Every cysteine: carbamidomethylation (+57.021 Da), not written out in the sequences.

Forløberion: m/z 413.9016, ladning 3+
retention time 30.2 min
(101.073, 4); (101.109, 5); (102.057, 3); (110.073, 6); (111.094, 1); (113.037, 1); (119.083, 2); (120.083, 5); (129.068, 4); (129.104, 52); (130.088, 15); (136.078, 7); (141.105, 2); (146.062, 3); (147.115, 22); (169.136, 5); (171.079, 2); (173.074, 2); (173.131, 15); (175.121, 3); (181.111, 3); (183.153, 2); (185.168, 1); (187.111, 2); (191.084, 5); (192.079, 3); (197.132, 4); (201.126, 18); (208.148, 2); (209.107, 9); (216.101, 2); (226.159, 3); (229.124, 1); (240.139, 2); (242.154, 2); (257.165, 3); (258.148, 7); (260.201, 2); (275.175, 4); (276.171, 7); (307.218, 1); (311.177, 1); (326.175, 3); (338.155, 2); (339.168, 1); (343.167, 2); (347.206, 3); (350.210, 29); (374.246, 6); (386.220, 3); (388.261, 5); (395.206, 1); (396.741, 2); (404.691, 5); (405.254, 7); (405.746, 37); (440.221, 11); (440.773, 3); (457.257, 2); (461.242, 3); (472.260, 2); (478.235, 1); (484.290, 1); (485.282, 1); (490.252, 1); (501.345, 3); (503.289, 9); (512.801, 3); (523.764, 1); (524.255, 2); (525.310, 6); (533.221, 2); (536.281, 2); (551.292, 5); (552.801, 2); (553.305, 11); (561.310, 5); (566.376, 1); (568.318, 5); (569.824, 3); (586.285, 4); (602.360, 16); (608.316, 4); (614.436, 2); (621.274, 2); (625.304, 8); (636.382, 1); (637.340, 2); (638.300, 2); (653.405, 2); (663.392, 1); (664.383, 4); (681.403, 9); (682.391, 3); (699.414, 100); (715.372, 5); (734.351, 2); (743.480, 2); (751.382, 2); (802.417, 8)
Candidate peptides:
#1 TNGSHEIIIQK [probable]
PTMs: none; Precursor mass error: +17.0 ppm; Intensity explained: 24%; Bond coverage: 10 of 10; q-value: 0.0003
Fragment assignments: y1+ = 147.115 | y2+ = 275.175 | y3+ = 388.261 | y4+ = 501.345 | y5+ = 614.436 | y6+ = 743.480 | y7++ = 440.773 | y8++ = 484.290 | y9++ = 512.801 | y10++ = 569.824 | b2+ = 216.101 | y1-H2O+ = 129.104 | y1-NH3+ = 130.088 | y2-H2O+ = 257.165 | y2-NH3+ = 258.148 | y10-NH3++ = 561.310 | immonium Q = 101.073 | immonium K = 101.109 | immonium E = 102.057 | immonium H = 110.073

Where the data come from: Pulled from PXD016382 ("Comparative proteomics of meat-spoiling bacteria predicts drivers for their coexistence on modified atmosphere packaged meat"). Sample details: material: bacterial cells; medium: meat simulation medium; time: exponential growth phase. Protein digestion was performed with trypsin. Note that the data were acquired on Q Exactive HF-X with HCD fragmentation.